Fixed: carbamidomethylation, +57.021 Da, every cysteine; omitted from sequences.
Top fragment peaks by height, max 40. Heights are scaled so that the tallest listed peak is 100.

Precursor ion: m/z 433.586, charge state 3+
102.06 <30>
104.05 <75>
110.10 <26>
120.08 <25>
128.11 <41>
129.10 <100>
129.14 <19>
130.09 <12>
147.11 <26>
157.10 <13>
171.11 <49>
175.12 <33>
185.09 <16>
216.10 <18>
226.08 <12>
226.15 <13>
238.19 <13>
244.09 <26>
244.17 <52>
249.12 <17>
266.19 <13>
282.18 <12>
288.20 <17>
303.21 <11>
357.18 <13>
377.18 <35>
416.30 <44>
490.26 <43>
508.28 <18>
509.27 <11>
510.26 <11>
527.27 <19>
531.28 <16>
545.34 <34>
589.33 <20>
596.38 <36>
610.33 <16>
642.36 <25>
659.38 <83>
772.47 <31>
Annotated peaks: imm(E) (102.06), a1 (128.11), y1-H2O (129.10), y1-NH3 (130.09), y1 (147.11), b2-H2O (266.19), y2 (303.21), internal NEL (357.18), y3 (416.30), b8-NH3++ (490.26), y8++ (508.28), b4-H2O (509.27), b4-NH3 (510.26), y4 (545.34), y5-NH3 (642.36), y5 (659.38), y6 (772.47)
Putative peptide: [+42.0106]-LKNELNELRK (confidence 0.85) or another sequence or form (confidence 0.15)
Mods: acetylation on the N-terminus; Backbone bonds with an ion: 7 of 9; Source protein: Unconventional myosin-Va (Myo5a, Q99104); Position in protein: 1218-1227; Taxon: Mus musculus; Precursor neutral mass: 1297.736 Da; Stretches of unproven order: L1-K2, N3-E4

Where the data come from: In terms of species, the sample is from Mus musculus. Sample conditions: material: whole brain lysate immunoprecipitate; treatment: control IgG IP; extract: gel plug in-gel tryptic digest. The peptides result from digestion with trypsin. The measurements used Q Exactive Plus as the mass spectrometer and HCD for fragmentation.